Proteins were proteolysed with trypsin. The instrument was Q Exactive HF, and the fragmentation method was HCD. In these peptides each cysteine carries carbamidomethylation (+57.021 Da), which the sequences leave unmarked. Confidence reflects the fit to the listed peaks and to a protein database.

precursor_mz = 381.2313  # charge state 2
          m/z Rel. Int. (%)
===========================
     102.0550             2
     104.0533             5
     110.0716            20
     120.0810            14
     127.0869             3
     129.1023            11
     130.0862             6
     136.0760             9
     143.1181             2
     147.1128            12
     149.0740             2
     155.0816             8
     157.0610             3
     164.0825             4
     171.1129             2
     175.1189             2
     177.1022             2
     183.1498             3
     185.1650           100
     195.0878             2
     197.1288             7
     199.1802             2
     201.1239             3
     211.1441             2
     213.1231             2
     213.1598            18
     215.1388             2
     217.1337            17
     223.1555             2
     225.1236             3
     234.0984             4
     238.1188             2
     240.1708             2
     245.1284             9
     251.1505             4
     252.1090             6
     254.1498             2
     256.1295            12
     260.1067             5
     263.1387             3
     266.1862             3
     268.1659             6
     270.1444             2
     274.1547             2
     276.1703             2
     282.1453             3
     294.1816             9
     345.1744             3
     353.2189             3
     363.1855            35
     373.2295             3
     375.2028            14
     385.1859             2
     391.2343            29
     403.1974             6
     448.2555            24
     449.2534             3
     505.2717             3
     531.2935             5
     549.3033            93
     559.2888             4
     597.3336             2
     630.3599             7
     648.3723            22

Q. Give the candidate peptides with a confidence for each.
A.
#1 LVTGPFK - 0.99

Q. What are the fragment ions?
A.
185.1650  a2
549.3033  y5
391.2343  y3
448.2555  y4
648.3723  y6
213.1598  b2
217.1337  int PF-CO
120.0810  Imm-F
256.1295  int TGP
147.1128  y1
129.1023  y1-H2O
245.1284  int PF
294.1816  y2
155.0816  int GP
630.3599  y6-H2O
403.1974  int TGPF
130.0862  y1-NH3
531.2935  y5-H2O
127.0869  int GP-CO
201.1239  int VT
353.2189  b4-H2O
276.1703  y2-H2O
238.1188  int TGP-H2O
597.3336  b6-H2O

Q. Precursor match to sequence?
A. The theoretical value, m/z 381.2314, yields a relative error of -0.4 ppm.